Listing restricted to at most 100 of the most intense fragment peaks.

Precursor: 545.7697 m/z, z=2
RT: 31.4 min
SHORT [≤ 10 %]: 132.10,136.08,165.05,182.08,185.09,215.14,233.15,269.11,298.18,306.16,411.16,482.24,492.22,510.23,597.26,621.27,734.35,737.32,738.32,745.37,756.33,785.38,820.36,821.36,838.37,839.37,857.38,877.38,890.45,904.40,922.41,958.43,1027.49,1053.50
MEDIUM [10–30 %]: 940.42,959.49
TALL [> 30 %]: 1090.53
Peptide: AERLEADRM 0.90
Chemical formula: C43H75N15O16S
Mass error: +1.1 ppm
Explained intensity: 50%
Bond coverage: 5 of 8
Protein: Ezrin (EZR, P15311)
Organism: Homo sapiens
Measured neutral mass: 1089.525 Da
Stretches of unproven order: A1-E2, A6-D7, R8-M9
Explained peaks:
306.16: y2+
492.22: y4+
621.27: y5+
734.35: y6+
890.45: y7+
785.38: b7+
1090.53: parent+

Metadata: Organism: Homo sapiens. Recorded for this sample: material: primary tumor tissue (large intestine); clinical group: colorectal adenocarcinoma; extract: HLA class I peptides (W6/32 immunoprecipitation). The analysis was done without digesting the sample with a protease. The mass spectrometer was Orbitrap Ascend.